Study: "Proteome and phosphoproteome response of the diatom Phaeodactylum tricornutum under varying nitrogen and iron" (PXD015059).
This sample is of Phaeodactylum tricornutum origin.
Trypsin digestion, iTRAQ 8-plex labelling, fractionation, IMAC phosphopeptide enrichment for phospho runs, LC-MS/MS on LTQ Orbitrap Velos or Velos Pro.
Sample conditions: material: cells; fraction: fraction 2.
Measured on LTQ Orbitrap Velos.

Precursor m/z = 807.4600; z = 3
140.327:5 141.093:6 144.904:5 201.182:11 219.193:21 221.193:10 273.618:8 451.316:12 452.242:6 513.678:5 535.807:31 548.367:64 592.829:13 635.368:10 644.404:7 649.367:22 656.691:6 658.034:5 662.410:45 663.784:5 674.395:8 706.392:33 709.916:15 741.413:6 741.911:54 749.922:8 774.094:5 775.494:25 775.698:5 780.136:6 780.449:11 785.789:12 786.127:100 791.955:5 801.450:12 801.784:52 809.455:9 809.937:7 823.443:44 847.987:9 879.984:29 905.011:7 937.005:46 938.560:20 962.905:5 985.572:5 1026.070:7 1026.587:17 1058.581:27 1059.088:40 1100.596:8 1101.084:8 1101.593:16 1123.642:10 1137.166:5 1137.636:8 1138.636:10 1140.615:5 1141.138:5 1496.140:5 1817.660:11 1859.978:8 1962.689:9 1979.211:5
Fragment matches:
m/z 451.316: y1 +K[iTRAQ8plex]
m/z 548.367: y2 +P
m/z 662.410: y3 +N
m/z 775.494: y4 +I
m/z 938.560: y5 +Y
m/z 1123.642: y7 +NA
m/z 452.242: b1 +[iTRAQ8plex]-M[Oxidation]
m/z 535.807: b4++ +K[iTRAQ8plex]AD
m/z 592.829: b5++ +N
m/z 649.367: b6++ +I
m/z 706.392: b7++ +N
m/z 741.911: b8++ +A
m/z 823.443: b9++ +Y
m/z 879.984: b10++ +I
m/z 937.005: b11++ +N
m/z 644.404: y3-H2O
m/z 786.127: prec-CH4SO+++
m/z 801.450: prec-H2O+++
m/z 801.784: prec-NH3+++
Match: [iTRAQ8plex]-M[Oxidation]K[iTRAQ8plex]ADNINAYINPK[iTRAQ8plex]
Certainty: firm, 99%
PTMs: an iTRAQ 8-plex tag on the N-terminus, oxidation on M1, an iTRAQ 8-plex tag on K2 and an iTRAQ 8-plex tag on K13 | Elemental formula: C86[13C]21H178N27[15N]3O30S | Calculated mass: 2419.3661 Da | Precursor mass error: -3.3 ppm | Matched intensity: 60% | Order taken from the database: K2-D4